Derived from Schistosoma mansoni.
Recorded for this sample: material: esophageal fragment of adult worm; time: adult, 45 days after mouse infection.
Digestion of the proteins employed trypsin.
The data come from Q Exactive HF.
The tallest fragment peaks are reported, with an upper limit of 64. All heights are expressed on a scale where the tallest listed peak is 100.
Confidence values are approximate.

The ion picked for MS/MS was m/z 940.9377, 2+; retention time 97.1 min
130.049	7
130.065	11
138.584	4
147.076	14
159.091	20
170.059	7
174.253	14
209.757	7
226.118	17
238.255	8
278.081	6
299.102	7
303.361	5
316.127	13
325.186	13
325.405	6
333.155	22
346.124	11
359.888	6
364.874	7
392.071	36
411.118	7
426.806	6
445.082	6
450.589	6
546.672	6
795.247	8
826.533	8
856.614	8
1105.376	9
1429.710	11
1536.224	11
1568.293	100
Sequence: TDEFQLDDFPQVLWQ (uncertain)
Measured neutral mass: 1879.861 Da
Fragment annotation:
mz,ion
333.155,y(2)+
159.091,immonium W
147.076,y(1)+
316.127,y(2)-NH3+
325.186,int. PQV
346.124,b(3)+
130.049,y(1)-NH3+